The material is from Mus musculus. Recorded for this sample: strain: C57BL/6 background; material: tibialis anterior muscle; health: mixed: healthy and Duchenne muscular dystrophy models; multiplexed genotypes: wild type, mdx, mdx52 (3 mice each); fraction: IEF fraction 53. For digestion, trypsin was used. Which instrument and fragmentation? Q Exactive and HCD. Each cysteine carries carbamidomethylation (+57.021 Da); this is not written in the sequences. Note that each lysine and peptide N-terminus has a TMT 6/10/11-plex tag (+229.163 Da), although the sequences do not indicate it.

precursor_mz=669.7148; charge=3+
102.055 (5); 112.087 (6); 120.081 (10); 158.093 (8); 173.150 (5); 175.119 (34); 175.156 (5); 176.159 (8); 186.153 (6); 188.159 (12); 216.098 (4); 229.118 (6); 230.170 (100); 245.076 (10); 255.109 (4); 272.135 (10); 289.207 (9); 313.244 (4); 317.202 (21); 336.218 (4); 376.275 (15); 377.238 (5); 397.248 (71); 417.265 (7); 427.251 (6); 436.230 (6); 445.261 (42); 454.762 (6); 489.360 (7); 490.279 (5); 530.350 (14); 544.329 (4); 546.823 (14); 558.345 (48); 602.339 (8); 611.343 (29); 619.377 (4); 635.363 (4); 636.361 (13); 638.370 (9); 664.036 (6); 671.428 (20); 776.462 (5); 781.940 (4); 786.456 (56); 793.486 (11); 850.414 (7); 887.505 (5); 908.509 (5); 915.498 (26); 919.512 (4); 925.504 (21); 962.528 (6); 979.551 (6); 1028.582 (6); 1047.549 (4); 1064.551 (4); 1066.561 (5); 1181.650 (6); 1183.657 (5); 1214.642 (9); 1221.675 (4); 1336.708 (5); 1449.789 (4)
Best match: SQLIDELADKFNR, confident, 99%
Mods: only the fixed ones; Elemental formula: C83[13C]8H149N21[15N]2O27; Error: +1.2 ppm; Intensity explained: 81%; Bonds covered: 11 of 12; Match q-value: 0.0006
Peaks accounted for: 102.055 (immonium E) | 112.087 (immonium R-NH3) | 120.081 (immonium F) | 158.093 (y1-NH3) | 175.119 (y1) | 229.118 (internal ID) | 230.170 (intact tag) | 245.076 (internal DE) | 272.135 (y2-NH3) | 289.207 (a1) | 317.202 (b1) | 397.248 (y4 2+) | 417.265 (a2) | 427.251 (b2-H2O) | 436.230 (y3) | 445.261 (b2) | 454.762 (y5 2+) | 490.279 (y6 2+) | 530.350 (a3) | 544.329 (internal ADK) | 546.823 (y7 2+) | 558.345 (b3) | 602.339 (y8-H2O 2+) | 611.343 (y8 2+) | 619.377 (internal KFN) | 664.036 (p-NH3 3+) | 671.428 (b4) | 776.462 (y4-NH3) | 781.940 (y11 2+) | 786.456 (b5) | 793.486 (y4) | 887.505 (a6) | 908.509 (y5) | 915.498 (b6) | 962.528 (y6-NH3) | 979.551 (y6) | 1028.582 (b7) | 1214.642 (b9) | 1221.675 (y8) | 1336.708 (y9) | 1449.789 (y10)